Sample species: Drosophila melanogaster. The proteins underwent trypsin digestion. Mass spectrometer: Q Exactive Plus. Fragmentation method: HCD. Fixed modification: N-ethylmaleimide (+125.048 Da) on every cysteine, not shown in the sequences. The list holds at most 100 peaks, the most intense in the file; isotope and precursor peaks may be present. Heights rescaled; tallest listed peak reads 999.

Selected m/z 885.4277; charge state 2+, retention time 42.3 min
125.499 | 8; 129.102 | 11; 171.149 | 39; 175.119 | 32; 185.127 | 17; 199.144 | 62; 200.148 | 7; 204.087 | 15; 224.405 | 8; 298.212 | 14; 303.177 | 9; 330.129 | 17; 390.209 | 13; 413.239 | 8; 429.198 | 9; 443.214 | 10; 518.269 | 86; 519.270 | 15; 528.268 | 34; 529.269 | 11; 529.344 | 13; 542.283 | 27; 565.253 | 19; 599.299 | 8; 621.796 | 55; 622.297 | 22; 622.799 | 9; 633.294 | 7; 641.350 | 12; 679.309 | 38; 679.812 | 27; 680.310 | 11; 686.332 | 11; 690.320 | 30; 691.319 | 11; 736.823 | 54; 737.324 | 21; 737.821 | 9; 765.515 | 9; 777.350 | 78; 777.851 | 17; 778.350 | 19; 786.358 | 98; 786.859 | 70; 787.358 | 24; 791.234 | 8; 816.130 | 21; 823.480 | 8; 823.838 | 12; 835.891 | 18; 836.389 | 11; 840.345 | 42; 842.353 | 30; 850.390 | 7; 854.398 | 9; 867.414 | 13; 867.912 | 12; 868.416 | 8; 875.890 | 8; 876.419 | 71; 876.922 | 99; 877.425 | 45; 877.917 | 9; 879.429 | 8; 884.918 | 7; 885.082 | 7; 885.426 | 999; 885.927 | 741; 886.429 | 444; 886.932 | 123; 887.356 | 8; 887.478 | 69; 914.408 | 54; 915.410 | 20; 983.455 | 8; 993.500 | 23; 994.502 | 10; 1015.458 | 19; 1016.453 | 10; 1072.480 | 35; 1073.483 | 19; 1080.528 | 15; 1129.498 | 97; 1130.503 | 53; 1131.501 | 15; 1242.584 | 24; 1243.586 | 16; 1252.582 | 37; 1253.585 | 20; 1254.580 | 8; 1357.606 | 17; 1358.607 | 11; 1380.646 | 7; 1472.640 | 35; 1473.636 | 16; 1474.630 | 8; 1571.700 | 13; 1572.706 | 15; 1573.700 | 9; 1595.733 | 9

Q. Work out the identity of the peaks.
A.
175.119 → y1 +R
303.177 → y2 +Q
390.209 → y3 +S
518.269 → y5 +GA
633.294 → y6 +D
690.320 → y7 +G
777.350 → y8 +S
914.408 → y9 +H
1015.458 → y10 +T
1072.480 → y11 +G
1129.498 → y12 +G
565.253 → y12 2+
1242.584 → y13 +L
621.796 → y13 2+
1357.606 → y14 +D
679.309 → y14 2+
1472.640 → y15 +N[Deamidated]
736.823 → y15 2+
1571.700 → y16 +V
786.358 → y16 2+
835.891 → y17 2+ +V
199.144 → b2 +VV
298.212 → b3 +V
413.239 → b4 +N[Deamidated]
528.268 → b5 +D
641.350 → b6 +L
993.500 → b10
1080.528 → b11 +S
1252.582 → b13 +GD
1380.646 → b15 +GA
1595.733 → b17 +SQ
171.149 → a2
876.419 → precursor-H2O 2+
885.426 → precursor 2+
330.129 → VN[Deamidated]D internal
429.198 → VVN[Deamidated]D internal
443.214 → VN[Deamidated]DL internal
200.148 → b2 isotope
519.270 → y5 isotope
529.269 → b5 isotope
622.297 → y13 2+ isotope
622.799 → y13 2+ 2nd isotope
679.812 → y14 2+ isotope
680.310 → y14 2+ 2nd isotope
691.319 → y7 isotope
737.324 → y15 2+ isotope
737.821 → y15 2+ 2nd isotope
778.350 → y8 isotope
786.859 → y16 2+ isotope
787.358 → y16 2+ 2nd isotope
836.389 → y17 2+ isotope
876.922 → precursor-H2O 2+ isotope
877.425 → precursor-H2O 2+ 2nd isotope
885.927 → precursor 2+ isotope
886.429 → precursor 2+ 2nd isotope
886.932 → precursor 2+ 3rd isotope
915.410 → y9 isotope
994.502 → b10 isotope
1016.453 → y10 isotope
1073.483 → y11 isotope
1130.503 → y12 isotope
1131.501 → y12 2nd isotope
1243.586 → y13 isotope
1253.585 → b13 isotope
1254.580 → b13 2nd isotope
1358.607 → y14 isotope
1473.636 → y15 isotope
1474.630 → y15 2nd isotope
1572.706 → y16 isotope
1573.700 → y16 2nd isotope

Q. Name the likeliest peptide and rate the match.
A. VVVN[Deamidated]DLGGTHSGDGASQR
Confidence: 0.99
Could also be: none

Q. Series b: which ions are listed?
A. b2, b3, b4, b5, b6, b10, b11, b13, b15 and b17.

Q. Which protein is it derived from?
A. Peroxisomal multifunctional enzyme type 2 (Mfe2, Q9VXJ0), residues 39 to 56.